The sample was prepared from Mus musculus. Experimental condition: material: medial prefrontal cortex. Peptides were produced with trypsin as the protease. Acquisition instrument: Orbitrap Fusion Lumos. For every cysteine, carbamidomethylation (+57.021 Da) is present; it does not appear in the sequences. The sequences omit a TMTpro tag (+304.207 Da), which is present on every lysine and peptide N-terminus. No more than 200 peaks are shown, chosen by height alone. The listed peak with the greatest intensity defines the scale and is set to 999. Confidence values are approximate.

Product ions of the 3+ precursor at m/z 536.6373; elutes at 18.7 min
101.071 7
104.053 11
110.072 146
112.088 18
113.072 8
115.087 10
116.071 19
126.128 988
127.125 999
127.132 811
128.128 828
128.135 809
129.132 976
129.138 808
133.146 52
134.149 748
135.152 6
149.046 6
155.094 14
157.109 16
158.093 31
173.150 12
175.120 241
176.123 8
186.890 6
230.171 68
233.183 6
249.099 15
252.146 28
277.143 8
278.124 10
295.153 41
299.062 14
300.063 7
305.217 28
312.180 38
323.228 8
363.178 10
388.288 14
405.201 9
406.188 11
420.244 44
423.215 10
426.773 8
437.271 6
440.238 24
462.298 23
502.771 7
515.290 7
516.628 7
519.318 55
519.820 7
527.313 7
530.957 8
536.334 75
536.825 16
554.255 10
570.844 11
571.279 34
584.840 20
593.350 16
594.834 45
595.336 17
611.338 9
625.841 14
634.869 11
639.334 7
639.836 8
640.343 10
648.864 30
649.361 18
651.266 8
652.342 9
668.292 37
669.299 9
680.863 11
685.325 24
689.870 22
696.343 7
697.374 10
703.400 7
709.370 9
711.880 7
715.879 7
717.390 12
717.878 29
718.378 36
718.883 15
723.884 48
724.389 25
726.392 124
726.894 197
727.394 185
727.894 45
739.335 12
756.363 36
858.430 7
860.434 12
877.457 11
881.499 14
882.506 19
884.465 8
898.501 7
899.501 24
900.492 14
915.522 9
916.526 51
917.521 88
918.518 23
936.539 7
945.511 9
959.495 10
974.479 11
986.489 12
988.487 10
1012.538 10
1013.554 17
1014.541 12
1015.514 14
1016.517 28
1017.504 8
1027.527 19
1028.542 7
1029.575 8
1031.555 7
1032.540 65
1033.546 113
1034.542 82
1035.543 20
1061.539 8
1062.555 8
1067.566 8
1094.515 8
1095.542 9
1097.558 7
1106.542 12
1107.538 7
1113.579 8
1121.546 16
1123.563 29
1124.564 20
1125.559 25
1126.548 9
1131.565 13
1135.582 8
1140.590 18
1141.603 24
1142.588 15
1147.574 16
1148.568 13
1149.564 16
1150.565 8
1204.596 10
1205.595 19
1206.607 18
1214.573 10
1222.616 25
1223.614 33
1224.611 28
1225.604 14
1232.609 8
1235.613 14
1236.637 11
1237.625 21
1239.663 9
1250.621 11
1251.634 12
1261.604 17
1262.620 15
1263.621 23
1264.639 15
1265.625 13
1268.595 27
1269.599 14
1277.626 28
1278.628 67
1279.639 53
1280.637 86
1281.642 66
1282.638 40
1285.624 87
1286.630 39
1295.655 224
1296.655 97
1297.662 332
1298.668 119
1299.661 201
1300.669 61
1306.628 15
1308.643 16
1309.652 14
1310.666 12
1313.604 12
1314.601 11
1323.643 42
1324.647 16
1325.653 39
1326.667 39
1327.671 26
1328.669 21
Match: DKANMQHR
Posterior probability: 99%
Modifications: only the fixed ones
Molecular formula: C55[13C]14H116N18[15N]4O19S
Calculated monoisotopic mass: 1606.8859 Da
Bond coverage: 7 of 7
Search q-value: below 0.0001
Neutral mass: 1606.890 Da
Stretches of unproven order: none
Interpreted peaks: 127.125 [reporter ion], 126.128 [reporter ion], 129.132 [reporter ion], 128.128 [reporter ion], 127.132 [reporter ion], 128.135 [reporter ion], 129.138 [reporter ion], 134.149 [reporter ion], 175.120 [y1], 110.072 [H immonium], 519.318 [b4(2+)], 133.146 [reporter ion], 594.834 [y7(2+)], 420.244 [b1], 295.153 [y2-NH3], 312.180 [y2], 668.292 [y5-NH3], 756.363 [y6], 571.279 [y4], 158.093 [y1-NH3], 648.864 [b6(2+)], 305.217 [tag ion], 685.325 [y5], 440.238 [y3], 462.298 [b3(2+)], 584.840 [b5(2+)], 649.361 [b6(2+) 13C], 112.088 [R-NH3 immonium], 595.336 [y7(2+) 13C], 157.109 [y1-H2O], 739.335 [y6-NH3], 717.390 [b7(2+)], 104.053 [M immonium], 423.215 [y3-NH3], 554.255 [y4-NH3], 669.299 [y5-NH3 13C], 426.773 [b2(2+)], 176.123 [y1 13C], 530.957 [parent-NH3(3+)], 101.071 [Q immonium], 519.820 [b4(2+) 13C], 135.152 [reporter ion]